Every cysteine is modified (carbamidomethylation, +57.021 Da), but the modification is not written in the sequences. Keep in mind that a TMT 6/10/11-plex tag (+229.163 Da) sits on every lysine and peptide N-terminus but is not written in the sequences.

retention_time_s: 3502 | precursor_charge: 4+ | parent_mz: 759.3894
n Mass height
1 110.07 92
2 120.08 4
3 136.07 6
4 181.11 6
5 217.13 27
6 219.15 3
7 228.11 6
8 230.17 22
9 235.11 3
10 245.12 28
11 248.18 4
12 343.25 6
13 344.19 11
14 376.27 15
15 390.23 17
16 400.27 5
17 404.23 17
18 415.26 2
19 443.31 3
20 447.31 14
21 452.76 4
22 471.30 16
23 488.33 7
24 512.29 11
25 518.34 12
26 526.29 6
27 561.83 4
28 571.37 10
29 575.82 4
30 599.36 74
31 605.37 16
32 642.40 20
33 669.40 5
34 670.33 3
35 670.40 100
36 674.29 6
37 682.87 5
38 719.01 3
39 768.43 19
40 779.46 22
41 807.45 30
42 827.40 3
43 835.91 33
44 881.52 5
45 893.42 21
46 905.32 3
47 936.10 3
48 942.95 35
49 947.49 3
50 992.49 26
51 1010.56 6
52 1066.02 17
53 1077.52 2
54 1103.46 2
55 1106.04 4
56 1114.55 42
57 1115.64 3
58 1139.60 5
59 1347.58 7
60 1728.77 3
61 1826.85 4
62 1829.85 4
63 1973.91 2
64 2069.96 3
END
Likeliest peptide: LGAQAHPFVVDCSQREEIYSAAK
Reliability: 99%
Modifications: only the fixed ones
Calculated mass: 3033.5748 Da
Peak identities:
- H immonium, 110.07
- F immonium, 120.08
- Y immonium, 136.07
- internal-PF-28, 217.13
- intact tag, 230.17
- internal-HP, 235.11
- internal-PF, 245.12
- b1, 343.25
- internal-PFV, 344.19
- y1, 376.27
- b2, 400.27
- b6^2, 404.23
- a3, 443.31
- y2, 447.31
- b7^2, 452.76
- b3, 471.30
- y3, 518.34
- b8^2, 526.29
- a4, 571.37
- b9^2, 575.82
- b4, 599.36
- y4, 605.37
- a5, 642.40
- b5, 670.40
- b11^2, 682.87
- y5, 768.43
- a6, 779.46
- b6, 807.45
- y12-17^2, 827.40
- y12^2, 835.91
- y6, 881.52
- y13^2, 893.42
- y14^2, 942.95
- y15^2, 992.49
- y7, 1010.56
- y16^2, 1066.02
- b17^2, 1077.52
- y17-17^2, 1106.04
- y17^2, 1114.55
- y8, 1139.60

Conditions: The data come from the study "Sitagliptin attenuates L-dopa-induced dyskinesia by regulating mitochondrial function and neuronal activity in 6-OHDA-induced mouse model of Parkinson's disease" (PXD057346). Taxonomy: Mus musculus. The digest was prepared with trypsin. How were the spectra acquired? On Orbitrap Exploris 240, using HCD.